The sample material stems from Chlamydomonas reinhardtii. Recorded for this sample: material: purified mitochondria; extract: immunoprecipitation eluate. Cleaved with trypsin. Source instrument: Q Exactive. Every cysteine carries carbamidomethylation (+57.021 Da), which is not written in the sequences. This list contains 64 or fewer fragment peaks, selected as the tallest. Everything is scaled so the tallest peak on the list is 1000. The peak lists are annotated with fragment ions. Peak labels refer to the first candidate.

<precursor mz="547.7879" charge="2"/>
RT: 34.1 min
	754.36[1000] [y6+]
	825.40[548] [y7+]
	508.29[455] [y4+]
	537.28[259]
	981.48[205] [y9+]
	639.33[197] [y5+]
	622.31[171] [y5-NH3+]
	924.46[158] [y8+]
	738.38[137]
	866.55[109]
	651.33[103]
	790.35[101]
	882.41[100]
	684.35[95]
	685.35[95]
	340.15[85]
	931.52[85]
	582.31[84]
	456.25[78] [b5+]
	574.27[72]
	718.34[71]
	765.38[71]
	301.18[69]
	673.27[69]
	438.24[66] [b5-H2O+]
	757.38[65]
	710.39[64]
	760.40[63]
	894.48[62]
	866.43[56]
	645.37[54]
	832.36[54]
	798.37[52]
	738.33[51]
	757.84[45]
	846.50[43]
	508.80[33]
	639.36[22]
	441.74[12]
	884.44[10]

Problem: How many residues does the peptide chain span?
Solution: The peptide has 10 residues.

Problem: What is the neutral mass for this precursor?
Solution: Result 1093.561 Da; calc: (m/z − 1.00728) × 2.

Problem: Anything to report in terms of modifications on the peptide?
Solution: No, there is none to report.

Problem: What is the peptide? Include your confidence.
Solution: LGVADMGLYR
Confidence in the match: secure

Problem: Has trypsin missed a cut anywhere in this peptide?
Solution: Count: 0.

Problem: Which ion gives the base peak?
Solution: m/z: 754.36 | Ion: y6+ | Description: the last 6 residues (DMGLYR), charge 1+